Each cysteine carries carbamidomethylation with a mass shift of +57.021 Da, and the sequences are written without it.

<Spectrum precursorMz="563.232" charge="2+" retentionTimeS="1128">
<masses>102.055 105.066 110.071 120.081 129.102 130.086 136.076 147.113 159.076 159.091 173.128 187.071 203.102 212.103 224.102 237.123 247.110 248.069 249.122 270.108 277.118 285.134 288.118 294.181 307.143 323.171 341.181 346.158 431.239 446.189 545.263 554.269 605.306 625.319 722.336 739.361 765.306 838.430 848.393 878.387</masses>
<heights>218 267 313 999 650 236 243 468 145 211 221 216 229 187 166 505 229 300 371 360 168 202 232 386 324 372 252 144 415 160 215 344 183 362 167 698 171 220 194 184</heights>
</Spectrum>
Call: SCIDVDECK - fairly confident, 90%
Modifications: only the fixed ones
Cleavages seen: 4 of 8
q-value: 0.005
Protein: Uncharacterized protein LOC116295652 (LOC116295652, A0A6P8I3K2)
Peak identities:
- 147.113: y1+
- 307.143: y2+
- 765.306: y6+
- 878.387: y7+
- 248.069: b2+
- 129.102: y1-H2O+
- 130.086: y1-NH3+
- 102.055: E immonium

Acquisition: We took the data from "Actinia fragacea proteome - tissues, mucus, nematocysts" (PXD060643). Sample origin: Actinia fragacea. Experimental condition: extract: SDT buffer protein extract, trypsin digest. The digest was prepared with trypsin. Instrument for these spectra: Q Exactive HF.